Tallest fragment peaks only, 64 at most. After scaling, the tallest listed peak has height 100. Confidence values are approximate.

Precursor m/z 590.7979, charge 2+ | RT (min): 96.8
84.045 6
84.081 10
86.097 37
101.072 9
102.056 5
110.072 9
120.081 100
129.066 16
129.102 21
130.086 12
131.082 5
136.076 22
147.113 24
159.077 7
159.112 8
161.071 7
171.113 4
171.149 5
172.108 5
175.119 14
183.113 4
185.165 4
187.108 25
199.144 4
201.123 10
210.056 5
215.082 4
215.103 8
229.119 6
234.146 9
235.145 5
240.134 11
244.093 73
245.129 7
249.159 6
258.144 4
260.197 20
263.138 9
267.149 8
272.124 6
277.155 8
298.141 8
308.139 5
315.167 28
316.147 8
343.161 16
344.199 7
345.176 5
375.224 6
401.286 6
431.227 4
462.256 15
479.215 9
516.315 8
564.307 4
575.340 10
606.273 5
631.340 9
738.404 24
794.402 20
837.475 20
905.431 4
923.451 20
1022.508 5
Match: ASVEYDDLLR, 0.99
PTMs: none
Molecular formula: C51H81N13O19
Calculated mass: 1179.5772 Da
Share of listed intensity explained: 26%
Backbone bonds with an ion: 7 of 9
Organism: Caenorhabditis elegans
Neutral mass: 1179.581 Da
Order not fixed by the main ion series: A1-S2
Labelled peaks:
y1 175.119
y3 401.286
y4 516.315
y5 631.340
y6 794.402
y7 923.451
y8 1022.508
b2 159.077
b3 258.144
y7-H2O 905.431
b3-H2O 240.134
a2 131.082
internal-SVE-H2O 298.141
internal-SVE 316.147
internal-SVEY 479.215
Imm-E-H2O 84.045
Imm-L/I 86.097
Imm-E 102.056
Imm-Y 136.076

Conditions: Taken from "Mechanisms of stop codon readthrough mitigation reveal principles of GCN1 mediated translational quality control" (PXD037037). Species listed for the study: Caenorhabditis elegans and Homo sapiens. enzyme=trypsin. For these measurements the instrument was Q Exactive HF and fragmentation was done by HCD.